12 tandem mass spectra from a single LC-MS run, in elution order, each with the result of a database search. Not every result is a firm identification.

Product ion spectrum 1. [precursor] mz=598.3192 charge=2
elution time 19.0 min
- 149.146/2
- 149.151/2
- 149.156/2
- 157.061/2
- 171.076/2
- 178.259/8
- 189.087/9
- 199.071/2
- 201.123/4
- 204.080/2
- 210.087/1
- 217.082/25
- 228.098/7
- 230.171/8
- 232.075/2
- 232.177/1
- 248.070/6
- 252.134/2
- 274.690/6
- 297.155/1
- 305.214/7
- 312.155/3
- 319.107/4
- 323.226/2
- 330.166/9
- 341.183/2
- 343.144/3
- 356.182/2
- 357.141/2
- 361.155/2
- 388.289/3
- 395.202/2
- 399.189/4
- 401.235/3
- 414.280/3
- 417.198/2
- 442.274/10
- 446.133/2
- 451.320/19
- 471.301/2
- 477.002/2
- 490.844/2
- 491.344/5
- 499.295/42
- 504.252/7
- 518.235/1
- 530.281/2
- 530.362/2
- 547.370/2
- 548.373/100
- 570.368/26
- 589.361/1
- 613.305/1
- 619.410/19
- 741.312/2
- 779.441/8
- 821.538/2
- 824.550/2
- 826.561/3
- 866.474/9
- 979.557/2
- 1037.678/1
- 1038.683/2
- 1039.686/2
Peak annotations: y1 +K[TMTpro] (451.320) | y2 +P (548.373) | y3 +A (619.410) | y4 +C[Carbamidomethyl] (779.441) | y5 +S (866.474) | y6 +L (979.557) | b2 +SE (217.082) | b3 +L (330.166) | b4 +S (417.198) | y2-H2O (530.362) | b2-H2O (199.071) | b3-H2O (312.155) | b4-H2O (399.189) | a2 (189.087) | int. LS (201.123) | int. C[Carbamidomethyl]A-CO (204.080) | int. C[Carbamidomethyl]A (232.075) | int. SC[Carbamidomethyl] (248.070) | int. SC[Carbamidomethyl]A (319.107) | int. LSC[Carbamidomethyl]-H2O (343.144) | int. LSC[Carbamidomethyl] (361.155) | whole tag (305.214)
Sequence: SELSC[Carbamidomethyl]APK[TMTpro]
ID confidence: 0.99
Other possibilities: n/a
Chemical formula: C44[13C]7H87N11[15N]2O17S | Precursor mass error: -0.1 ppm | Protein match: Coronin-1C (Coro1c, Q9WUM4)

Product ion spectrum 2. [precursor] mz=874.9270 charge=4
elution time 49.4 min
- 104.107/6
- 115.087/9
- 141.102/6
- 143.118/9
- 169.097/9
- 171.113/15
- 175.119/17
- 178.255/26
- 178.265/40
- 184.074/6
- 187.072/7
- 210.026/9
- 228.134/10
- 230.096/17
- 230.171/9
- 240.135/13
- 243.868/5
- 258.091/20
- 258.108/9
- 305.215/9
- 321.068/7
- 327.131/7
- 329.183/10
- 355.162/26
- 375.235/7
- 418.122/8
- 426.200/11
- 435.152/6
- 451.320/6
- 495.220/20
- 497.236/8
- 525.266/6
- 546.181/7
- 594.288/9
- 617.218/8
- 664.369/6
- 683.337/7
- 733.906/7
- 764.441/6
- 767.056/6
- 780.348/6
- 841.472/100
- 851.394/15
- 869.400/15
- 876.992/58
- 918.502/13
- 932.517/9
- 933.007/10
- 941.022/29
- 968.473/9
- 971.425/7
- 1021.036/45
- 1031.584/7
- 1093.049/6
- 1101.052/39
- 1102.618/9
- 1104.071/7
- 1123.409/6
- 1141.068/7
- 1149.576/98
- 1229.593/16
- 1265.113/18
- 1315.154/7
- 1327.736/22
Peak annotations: y1 +R (175.119) | y3 +LS (375.235) | y8 (918.502) | y9 +L (1031.584) | y10 +A (1102.618) | y12 +PQ (1327.736) | y12²⁺ (664.369) | y15²⁺ +PTR (841.472) | y16²⁺ +A (876.992) | y17²⁺ +Q (941.022) | y18²⁺ +C[Carbamidomethyl] (1021.036) | y19²⁺ +C[Carbamidomethyl] (1101.052) | y20²⁺ +P (1149.576) | y21²⁺ +C[Carbamidomethyl] (1229.593) | y22²⁺ +A (1265.113) | b2 +VA (171.113) | b3 +G (228.134) | b6 +EPA (525.266) | b10 (869.400) | b11 +V (968.473) | y13-NH3²⁺ (733.906) | y20-NH3²⁺ (1141.068) | b10-H2O (851.394) | a2 (143.118) | int. PA-CO (141.102) | int. PA (169.097) | int. GE (187.072) | int. C[Carbamidomethyl]P-CO (230.096) | int. PAA (240.135) | int. C[Carbamidomethyl]P (258.091) | int. AGE (258.108) | int. C[Carbamidomethyl]C[Carbamidomethyl] (321.068) | int. TNL (329.183) | int. AGEP (355.162) | int. C[Carbamidomethyl]PC[Carbamidomethyl] (418.122) | int. PC[Carbamidomethyl]C[Carbamidomethyl]Q (546.181) | int. PC[Carbamidomethyl]C[Carbamidomethyl]QA (617.218)
Sequence: VAGEPAADGTVAC[Carbamidomethyl]PC[Carbamidomethyl]C[Carbamidomethyl]QAPTRPQALSTNLQLSR
ID confidence: 0.99
Other possibilities: n/a
Chemical formula: C143H238N46O50S3 | Precursor mass error: +3.8 ppm | Protein match: Tripartite motif-containing protein 72 (Trim72, Q1XH17)

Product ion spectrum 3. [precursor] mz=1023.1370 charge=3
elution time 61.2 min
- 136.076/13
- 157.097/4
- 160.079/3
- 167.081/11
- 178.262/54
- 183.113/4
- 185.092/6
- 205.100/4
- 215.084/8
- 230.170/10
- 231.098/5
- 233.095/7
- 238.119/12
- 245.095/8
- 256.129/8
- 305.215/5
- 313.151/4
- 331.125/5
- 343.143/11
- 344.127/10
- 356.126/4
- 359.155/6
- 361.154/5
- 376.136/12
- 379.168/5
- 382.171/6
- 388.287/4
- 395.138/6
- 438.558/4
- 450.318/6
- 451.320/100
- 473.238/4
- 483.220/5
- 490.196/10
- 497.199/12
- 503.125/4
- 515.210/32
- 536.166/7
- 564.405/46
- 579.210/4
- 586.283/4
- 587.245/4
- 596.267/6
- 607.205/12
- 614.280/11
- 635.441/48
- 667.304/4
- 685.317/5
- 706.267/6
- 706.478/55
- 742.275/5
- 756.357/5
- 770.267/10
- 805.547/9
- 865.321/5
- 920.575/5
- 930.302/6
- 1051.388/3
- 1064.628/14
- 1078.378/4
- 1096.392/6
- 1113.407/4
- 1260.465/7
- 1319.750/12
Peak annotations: y1 +K[TMTpro] (451.320) | y2 +I (564.405) | y3 +A (635.441) | y4 +A (706.478) | y5 +V (805.547) | y6 +D (920.575) | y8 +GS (1064.628) | y11 +PSA (1319.750) | b2 +MT (233.095) | b4 +EQ (490.196) | b5 +P (587.245) | b7 +MM[Oxidation] (865.321) | b9 +C[Carbamidomethyl]A (1096.392) | b2-H2O (215.084) | b3-H2O (344.127) | b9-H2O (1078.378) | a2 (205.100) | int. PS-CO (157.097) | int. PS-H2O (167.081) | int. PS (185.092) | int. TE (231.098) | int. PSA-H2O (238.119) | int. PSA (256.129) | int. PSAG (313.151) | int. AGSD (331.125) | int. C[Carbamidomethyl]VT-H2O (343.143) | int. TEQ (359.155) | int. C[Carbamidomethyl]VT (361.154) | int. PMM[Oxidation] (376.136) | int. C[Carbamidomethyl]AY (395.138) | int. PSAGSD (515.210) | int. PMM[Oxidation]C[Carbamidomethyl] (536.166) | int. PMM[Oxidation]C[Carbamidomethyl]A (607.205) | int. PMM[Oxidation]C[Carbamidomethyl]AY (770.267) | immonium Y (136.076) | whole tag (305.215)
Sequence: MTEQPMM[Oxidation]C[Carbamidomethyl]AYC[Carbamidomethyl]VTEPSAGSDVAAIK[TMTpro]
ID confidence: 0.55
Other possibilities: MTEQPM[Oxidation]MC[Carbamidomethyl]AYC[Carbamidomethyl]VTEPSAGSDVAAIK[TMTpro], probability 0.40
Protein match: Medium-chain specific acyl-CoA dehydrogenase, mitochondrial (Acadm, P45952)

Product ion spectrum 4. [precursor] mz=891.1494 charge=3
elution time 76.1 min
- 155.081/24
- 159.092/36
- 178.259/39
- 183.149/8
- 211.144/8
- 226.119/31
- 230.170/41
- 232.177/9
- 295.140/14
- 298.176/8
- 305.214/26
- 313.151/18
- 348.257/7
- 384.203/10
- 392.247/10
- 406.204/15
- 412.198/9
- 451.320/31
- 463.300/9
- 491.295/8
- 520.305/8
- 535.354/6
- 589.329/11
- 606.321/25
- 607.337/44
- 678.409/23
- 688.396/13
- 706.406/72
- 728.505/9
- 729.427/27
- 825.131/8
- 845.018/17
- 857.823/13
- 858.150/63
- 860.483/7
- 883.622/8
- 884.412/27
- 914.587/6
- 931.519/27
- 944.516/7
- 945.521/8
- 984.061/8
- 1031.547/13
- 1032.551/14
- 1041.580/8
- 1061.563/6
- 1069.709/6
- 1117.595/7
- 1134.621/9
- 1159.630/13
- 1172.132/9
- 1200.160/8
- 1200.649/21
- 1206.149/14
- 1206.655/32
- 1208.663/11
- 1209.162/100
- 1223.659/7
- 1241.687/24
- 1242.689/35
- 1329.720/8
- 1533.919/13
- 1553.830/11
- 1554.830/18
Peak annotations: y4 (406.204) | y7 +PLL (729.427) | y9 +SQ (944.516) | y10 +S (1031.547) | y12 +PL (1241.687) | y16 (1553.830) | y21²⁺ (1032.551) | b1 +[TMTpro]-S (392.247) | b2 +Q (520.305) | b3 +S (607.337) | b4 +V (706.406) | b6 +PG (860.483) | b7 +A (931.519) | b8 +W (1117.595) | b3-H2O (589.329) | b4-H2O (688.396) | a4 (678.409) | int. PGA (226.119) | int. SQP-H2O (295.140) | int. SPL (298.176) | int. SQP (313.151) | int. PGAW (412.198) | immonium W (159.092) | whole tag (305.214) | y9 isotope (945.521) | y12 isotope (1242.689) | y16 isotope (1554.830)
Sequence: [TMTpro]-SQSVPGAWPGASPLSSQPLLGSSR picked at isotope +1
ID confidence: 0.99
Other possibilities: n/a
Chemical formula: C111[13C]7H189N31[15N]2O37 | Protein match: Tensin-1 (Tns1, E9Q0S6)

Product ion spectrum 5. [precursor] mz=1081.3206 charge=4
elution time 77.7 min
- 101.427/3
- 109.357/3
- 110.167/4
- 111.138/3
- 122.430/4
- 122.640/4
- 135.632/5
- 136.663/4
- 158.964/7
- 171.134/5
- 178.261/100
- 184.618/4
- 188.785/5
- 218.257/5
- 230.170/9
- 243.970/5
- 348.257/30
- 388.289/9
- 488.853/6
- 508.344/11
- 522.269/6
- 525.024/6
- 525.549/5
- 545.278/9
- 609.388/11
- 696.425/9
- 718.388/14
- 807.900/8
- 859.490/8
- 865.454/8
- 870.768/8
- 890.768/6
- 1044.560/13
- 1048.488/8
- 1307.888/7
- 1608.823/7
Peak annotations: y2 +GK[TMTpro] (508.344) | y3 +T (609.388) | y4 +S (696.425) | y5 +Y (859.490) | y7 +GQ (1044.560) | b3 +[TMTpro]-FHE (718.388) | b4 +F (865.454) | b6²⁺ +HS (545.278) | b11²⁺ (807.900)
Sequence: [TMTpro]-FHEFHSPALEDADFDNK[TMTpro]PM[Oxidation]VLLVGQYSTGK[TMTpro] picked at isotope +1
ID confidence: 0.80
Other possibilities: [TMTpro]-FHEFHSPALEDADFDNK[TMTpro]P[Oxidation]MVLLVGQYSTGK[TMTpro] picked at isotope +1, probability 0.10; none of these, probability 0.10

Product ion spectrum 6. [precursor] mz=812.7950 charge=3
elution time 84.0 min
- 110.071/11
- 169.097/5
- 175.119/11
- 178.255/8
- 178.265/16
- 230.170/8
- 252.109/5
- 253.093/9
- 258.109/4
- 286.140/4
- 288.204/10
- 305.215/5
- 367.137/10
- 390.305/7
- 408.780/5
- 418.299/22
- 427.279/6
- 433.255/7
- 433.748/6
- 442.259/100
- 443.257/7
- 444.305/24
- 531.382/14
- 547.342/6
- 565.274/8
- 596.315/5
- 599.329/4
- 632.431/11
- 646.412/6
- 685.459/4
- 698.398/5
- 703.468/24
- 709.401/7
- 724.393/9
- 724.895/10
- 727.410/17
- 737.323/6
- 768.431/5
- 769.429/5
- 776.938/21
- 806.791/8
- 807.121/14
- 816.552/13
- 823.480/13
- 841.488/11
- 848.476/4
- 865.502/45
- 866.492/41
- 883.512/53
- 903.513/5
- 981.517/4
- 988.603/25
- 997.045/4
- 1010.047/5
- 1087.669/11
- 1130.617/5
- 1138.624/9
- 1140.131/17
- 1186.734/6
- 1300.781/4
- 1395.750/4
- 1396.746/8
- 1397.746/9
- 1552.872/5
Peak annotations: y1 +R (175.119) | y2 +L (288.204) | y3 +R (444.305) | y8 (883.512) | y8²⁺ (442.259) | y13²⁺ (724.393) | b1 +[TMTpro]-L (418.299) | b2 +I (531.382) | b3 +T (632.431) | b4 +A (703.468) | b5 +I (816.552) | b7 +GD (988.603) | b8 +V (1087.669) | b9 +V (1186.734) | b10 +N (1300.781) | b12 +HD (1552.872) | b12²⁺ (776.938) | y3-NH3 (427.279) | y5-NH3 (599.329) | y6-NH3 (698.398) | y7-NH3 (769.429) | y8-H2O (865.502) | y8-NH3 (866.492) | y8-H2O²⁺ (433.255) | y8-NH3²⁺ (433.748) | y9-NH3 (981.517) | b4-H2O (685.459) | b12-NH3²⁺ (768.431) | a1 (390.305) | precursor-NH3³⁺ (806.791) | int. PA (169.097) | int. NH (252.109) | int. HD (253.093) | int. IGD (286.140) | int. NHD (367.137) | int. PAVGDR (596.315) | immonium H (110.071) | whole tag (305.215) | y13²⁺ isotope (724.895) | precursor-NH3³⁺ isotope (807.121)
Sequence: [TMTpro]-LITAIGDVVNHDPAVGDRLR picked at isotope +1
ID confidence: 0.90
Other possibilities: n/a
Chemical formula: C100[13C]7H180N30[15N]2O32 | Protein match: Glycogen phosphorylase, muscle form (Pygm, Q9WUB3)

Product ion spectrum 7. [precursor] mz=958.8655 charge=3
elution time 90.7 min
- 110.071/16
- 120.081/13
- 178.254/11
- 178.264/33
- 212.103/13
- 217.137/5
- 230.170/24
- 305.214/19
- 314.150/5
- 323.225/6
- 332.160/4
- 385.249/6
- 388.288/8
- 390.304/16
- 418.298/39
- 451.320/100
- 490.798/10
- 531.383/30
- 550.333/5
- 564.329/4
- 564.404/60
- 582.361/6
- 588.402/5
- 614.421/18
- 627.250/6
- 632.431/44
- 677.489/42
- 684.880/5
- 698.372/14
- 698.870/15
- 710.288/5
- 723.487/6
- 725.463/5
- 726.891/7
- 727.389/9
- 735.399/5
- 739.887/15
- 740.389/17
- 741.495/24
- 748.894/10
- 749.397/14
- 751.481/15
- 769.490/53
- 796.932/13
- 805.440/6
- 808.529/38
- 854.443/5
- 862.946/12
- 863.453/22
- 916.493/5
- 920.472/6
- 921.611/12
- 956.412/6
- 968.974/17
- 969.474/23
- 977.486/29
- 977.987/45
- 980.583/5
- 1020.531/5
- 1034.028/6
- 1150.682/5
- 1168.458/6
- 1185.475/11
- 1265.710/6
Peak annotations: y1 +K[TMTpro] (451.320) | y2 +I (564.404) | y3 +L (677.489) | y4 +M (808.529) | y5 +I (921.611) | y7 +ND (1150.682) | y8 +D (1265.710) | b1 +[TMTpro]-I (418.298) | b2 +I (531.383) | b3 +T (632.431) | b4 +H (769.490) | b4²⁺ (385.249) | b6 +PN (980.583) | b6²⁺ (490.798) | b7²⁺ +F (564.329) | b10²⁺ +N[Ammonia-loss]GN (698.372) | b11²⁺ +T (748.894) | b12²⁺ +L (805.440) | b13²⁺ +D (862.946) | b15²⁺ +ND (977.486) | b16²⁺ +I (1034.028) | b3-H2O (614.421) | b4-H2O (751.481) | b11-H2O²⁺ (739.887) | b13-NH3²⁺ (854.443) | b15-NH3²⁺ (968.974) | a1 (390.304) | a4 (741.495) | int. PN (212.103) | int. PNFN[Ammonia-loss]GN (627.250) | immonium H (110.071) | immonium F (120.081) | whole tag (305.214) | b10²⁺ isotope (698.870) | b11-H2O²⁺ isotope (740.389) | b11²⁺ isotope (749.397) | b13²⁺ isotope (863.453) | b15-NH3²⁺ isotope (969.474) | b15²⁺ isotope (977.987)
Sequence: [TMTpro]-IITHPNFN[Ammonia-loss]GNTLDNDIMLIK[TMTpro]
ID confidence: 0.35
Other possibilities: [TMTpro]-IITHPNFNGN[Ammonia-loss]TLDNDIMLIK[TMTpro], probability 0.35; none of these, probability 0.30

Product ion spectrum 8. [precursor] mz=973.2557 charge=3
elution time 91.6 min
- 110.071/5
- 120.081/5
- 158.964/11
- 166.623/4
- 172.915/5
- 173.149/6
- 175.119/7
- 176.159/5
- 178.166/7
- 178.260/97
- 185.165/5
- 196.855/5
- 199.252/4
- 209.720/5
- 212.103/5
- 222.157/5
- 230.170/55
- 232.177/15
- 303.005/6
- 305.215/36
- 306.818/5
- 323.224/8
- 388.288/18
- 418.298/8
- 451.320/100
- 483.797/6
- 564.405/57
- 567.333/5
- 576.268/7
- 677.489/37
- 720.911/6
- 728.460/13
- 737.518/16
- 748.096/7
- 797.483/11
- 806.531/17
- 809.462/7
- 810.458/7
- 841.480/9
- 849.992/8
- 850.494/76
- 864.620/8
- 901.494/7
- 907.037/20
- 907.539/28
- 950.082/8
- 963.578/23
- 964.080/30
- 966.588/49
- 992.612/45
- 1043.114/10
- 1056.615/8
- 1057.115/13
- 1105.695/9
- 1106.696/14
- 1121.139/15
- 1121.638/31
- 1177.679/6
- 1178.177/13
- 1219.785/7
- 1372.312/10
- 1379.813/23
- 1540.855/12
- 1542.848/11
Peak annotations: y1 +K[TMTpro] (451.320) | y2 +L (564.405) | y3 +I (677.489) | y4 +E (806.531) | y5 +W (992.612) | y6 +I (1105.695) | b1 +[TMTpro]-K[TMTpro] (737.518) | b3 +NN[Deamidated] (966.588) | b3²⁺ (483.797) | b5²⁺ +GK[TMTpro] (728.460) | b7²⁺ +ED (850.494) | b8²⁺ +L (907.037) | b9²⁺ +I (963.578) | b10²⁺ +W (1056.615) | b11²⁺ +E (1121.139) | b12²⁺ +I (1177.679) | whole tag (305.215) | b8²⁺ isotope (907.539) | b9²⁺ isotope (964.080) | b10²⁺ isotope (1057.115) | b11²⁺ isotope (1121.638) | b12²⁺ isotope (1178.177)
Sequence: [TMTpro]-K[TMTpro]NN[Deamidated]GK[TMTpro]EDLIWEILK[TMTpro]
ID confidence: 0.98
Other possibilities: n/a
Chemical formula: C109[13C]28H225N23[15N]8O36 | Precursor mass error: +0.8 ppm | Protein match: Serotransferrin (Tf, Q921I1)

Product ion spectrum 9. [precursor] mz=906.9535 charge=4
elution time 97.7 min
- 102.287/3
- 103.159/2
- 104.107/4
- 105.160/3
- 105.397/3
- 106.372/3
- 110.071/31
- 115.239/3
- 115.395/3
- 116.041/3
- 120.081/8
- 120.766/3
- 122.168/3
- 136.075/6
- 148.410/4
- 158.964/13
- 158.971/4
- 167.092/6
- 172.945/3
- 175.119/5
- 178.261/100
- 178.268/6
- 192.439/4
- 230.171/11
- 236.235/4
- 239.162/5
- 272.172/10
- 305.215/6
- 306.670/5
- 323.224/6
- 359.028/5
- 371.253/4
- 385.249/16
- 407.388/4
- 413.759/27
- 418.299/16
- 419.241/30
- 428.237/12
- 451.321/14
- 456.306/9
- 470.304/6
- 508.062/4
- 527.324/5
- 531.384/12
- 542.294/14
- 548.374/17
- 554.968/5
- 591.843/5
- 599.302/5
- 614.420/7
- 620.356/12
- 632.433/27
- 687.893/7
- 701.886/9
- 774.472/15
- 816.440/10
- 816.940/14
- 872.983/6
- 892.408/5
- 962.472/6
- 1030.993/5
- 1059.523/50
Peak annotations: y1 +R (175.119) | y2 +P (272.172) | y3 +F (419.241) | y7 (962.472) | y8 +P (1059.523) | b1 +[TMTpro]-L (418.299) | b2 +I (531.384) | b3 +T (632.433) | b4²⁺ +H (385.249) | b5²⁺ +G (413.759) | b6²⁺ +L (470.304) | b8²⁺ +GG (527.324) | b9²⁺ +E (591.843) | b10²⁺ +G (620.356) | b11²⁺ +Y (701.886) | b3-H2O (614.420) | immonium H (110.071) | immonium F (120.081) | immonium Y (136.075) | whole tag (305.215)
Sequence: [TMTpro]-LITHGLGGEGYLNFM[Oxidation]GNEFGHPEWLDFPR picked at isotope +1
ID confidence: 0.80
Other possibilities: [TMTpro]-LITHGLGGEGYLNFMGNEFGH[Oxidation]PEWLDFPR picked at isotope +1, probability 0.15

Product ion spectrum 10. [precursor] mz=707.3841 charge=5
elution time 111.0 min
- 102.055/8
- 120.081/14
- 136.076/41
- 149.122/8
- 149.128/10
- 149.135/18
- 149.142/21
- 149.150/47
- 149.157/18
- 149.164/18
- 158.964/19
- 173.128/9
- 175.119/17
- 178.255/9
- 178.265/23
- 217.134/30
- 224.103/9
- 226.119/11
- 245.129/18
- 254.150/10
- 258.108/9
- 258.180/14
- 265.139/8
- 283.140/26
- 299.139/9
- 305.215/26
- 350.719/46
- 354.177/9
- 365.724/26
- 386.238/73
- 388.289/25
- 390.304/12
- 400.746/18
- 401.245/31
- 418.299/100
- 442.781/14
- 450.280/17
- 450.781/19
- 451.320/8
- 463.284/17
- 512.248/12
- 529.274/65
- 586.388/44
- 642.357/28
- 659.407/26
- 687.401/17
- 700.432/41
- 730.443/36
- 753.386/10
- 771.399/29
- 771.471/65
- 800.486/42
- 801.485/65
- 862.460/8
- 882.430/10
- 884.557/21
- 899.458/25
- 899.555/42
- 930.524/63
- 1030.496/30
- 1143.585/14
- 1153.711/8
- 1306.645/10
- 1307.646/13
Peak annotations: y1 +R (175.119) | y4 +PQE (529.274) | y4²⁺ (265.139) | y5 +L (642.357) | y6 +E (771.399) | y7 +Q (899.458) | y8 +M (1030.496) | y9 +L (1143.585) | y10 +Y (1306.645) | b1 +[TMTpro]-L (418.299) | b3 +PA (586.388) | b4 +N (700.432) | b5 +A (771.471) | b6 +L (884.557) | y4-NH3 (512.248) | y6-H2O (753.386) | y7-NH3 (882.430) | a1 (390.304) | int. PAN (283.140) | int. PANA (354.177) | immonium E (102.055) | immonium F (120.081) | immonium Y (136.076) | whole tag (305.215) | y10 isotope (1307.646)
Sequence: [TMTpro]-LPANALLGEENK[TMTpro]GFYYLMQELPQER picked at isotope +1
ID confidence: 0.95
Other possibilities: n/a
Chemical formula: C148[13C]14H253N35[15N]4O46S | Protein match: Long-chain specific acyl-CoA dehydrogenase, mitochondrial (Acadl, P51174)

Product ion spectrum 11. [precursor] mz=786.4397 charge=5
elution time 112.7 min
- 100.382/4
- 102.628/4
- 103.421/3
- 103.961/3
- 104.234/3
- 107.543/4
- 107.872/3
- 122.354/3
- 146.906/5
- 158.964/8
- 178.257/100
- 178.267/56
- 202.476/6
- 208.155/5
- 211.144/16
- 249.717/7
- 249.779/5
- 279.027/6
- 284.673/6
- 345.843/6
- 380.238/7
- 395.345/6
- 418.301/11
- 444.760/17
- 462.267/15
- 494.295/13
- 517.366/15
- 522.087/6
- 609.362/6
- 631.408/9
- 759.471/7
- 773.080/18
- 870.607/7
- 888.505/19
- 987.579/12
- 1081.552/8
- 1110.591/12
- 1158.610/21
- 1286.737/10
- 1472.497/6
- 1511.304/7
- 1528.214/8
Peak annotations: y4 (462.267) | y17²⁺ (1158.610) | b1 +[TMTpro]-L (418.301) | b2 +V (517.366) | b3 +N (631.408) | b4 +Q (759.471) | b5 +E (888.505) | b6 +V (987.579) | b9 +LAD (1286.737) | y24-H2O²⁺ (1511.304)
Sequence: [TMTpro]-LVNQEVLADP[Oxidation]LVPPQLTIK[TMTpro]DFYMTDSISR picked at isotope +1
ID confidence: 0.50
Other possibilities: [TMTpro]-LVNQEVLADPLVPPQLTIK[TMTpro]DFYM[Oxidation]TDSISR picked at isotope +1, probability 0.35; none of these, probability 0.15
Protein match: NADH-ubiquinone oxidoreductase 75 kDa subunit, mitochondrial (Ndufs1, Q91VD9)

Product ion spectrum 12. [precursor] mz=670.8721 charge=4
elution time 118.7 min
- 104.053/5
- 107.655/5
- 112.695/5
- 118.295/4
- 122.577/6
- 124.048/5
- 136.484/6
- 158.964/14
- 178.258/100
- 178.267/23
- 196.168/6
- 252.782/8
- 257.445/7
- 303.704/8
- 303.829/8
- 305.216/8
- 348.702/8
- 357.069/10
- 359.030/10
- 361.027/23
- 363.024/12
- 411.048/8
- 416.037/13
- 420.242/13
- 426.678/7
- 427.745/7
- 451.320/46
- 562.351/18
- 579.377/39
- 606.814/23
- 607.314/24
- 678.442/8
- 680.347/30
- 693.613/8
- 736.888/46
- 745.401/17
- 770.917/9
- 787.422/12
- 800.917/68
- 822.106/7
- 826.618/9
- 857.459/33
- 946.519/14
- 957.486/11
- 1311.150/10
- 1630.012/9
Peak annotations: y1 +K[TMTpro] (451.320) | y2 +Q (579.377) | y3 +V (678.442) | b1 +[TMTpro]-N[Deamidated] (420.242) | b6 (946.519) | b8²⁺ +HE (606.814) | b9²⁺ +F (680.347) | b10²⁺ +L (736.888) | b11²⁺ +Q (800.917) | b12²⁺ +L (857.459) | y2-NH3 (562.351) | b14-H2O²⁺ (957.486) | immonium M (104.053) | whole tag (305.216) | b8²⁺ isotope (607.314)
Sequence: [TMTpro]-N[Deamidated]GQVELHEFLQLMSAVQK[TMTpro]
ID confidence: 0.99
Other possibilities: n/a
Chemical formula: C107[13C]14H196N26[15N]4O35S | Precursor mass error: +1.6 ppm | Protein match: Glycerol-3-phosphate dehydrogenase, mitochondrial (Gpd2, Q64521)

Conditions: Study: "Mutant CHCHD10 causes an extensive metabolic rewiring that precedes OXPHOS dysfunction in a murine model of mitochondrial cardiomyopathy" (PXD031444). The sample material stems from Mus musculus. Recorded for this sample: material: heart. Proteolysis: trypsin. Measured on Orbitrap Fusion Lumos (HCD).